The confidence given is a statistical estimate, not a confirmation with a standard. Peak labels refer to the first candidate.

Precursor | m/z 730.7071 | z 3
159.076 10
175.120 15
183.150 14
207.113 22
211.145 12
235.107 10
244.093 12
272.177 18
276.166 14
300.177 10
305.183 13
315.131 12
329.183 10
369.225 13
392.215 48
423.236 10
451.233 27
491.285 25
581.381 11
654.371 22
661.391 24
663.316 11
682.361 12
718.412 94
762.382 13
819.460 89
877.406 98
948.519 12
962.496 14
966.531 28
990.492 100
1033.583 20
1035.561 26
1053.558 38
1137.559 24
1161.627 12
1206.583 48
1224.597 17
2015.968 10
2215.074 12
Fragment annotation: 305.183 y3 +GTK; 392.215 y4 +S; 491.285 y5 +V; 661.391 y7 +GL; 718.412 y8 +G; 819.460 y9 +T; 966.531 y10 +F; 1053.558 y11 +S; 451.233 b4; 663.316 b6 +PD; 762.382 b7 +V; 877.406 b8 +D; 990.492 b9 +L; 1137.559 b10 +F; 1224.597 b11 +S; 948.519 y10-H2O; 1206.583 b11-H2O; 423.236 a4; 962.496 a9; 159.076 internal TG; 207.113 internal FS-CO; 235.107 internal FS; 329.183 internal TGGL
Proposed peptide: LAEHPDVDLFSFTGGLVSGTK
Estimated confidence: 0.99
Lower-ranked matches: none found
PTMs: none; Molecular formula: C99H152N24O32; Precursor mass error: -0.4 ppm; Share of listed intensity explained: 76%; From protein: Betaine aldehyde dehydrogenase (gbsA2, A0ABY3Z0N0); Protein's organism: Streptomyces rimosus; Observed mass: 2189.099 Da

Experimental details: Derived from Streptomyces rimosus subsp. rimosus. Sample conditions: material: cells. Proteins were proteolysed with trypsin. What were the spectra measured on? Q Exactive HF. Fragment m/z values are singly charged equivalents where a charge could be assigned, and as recorded otherwise.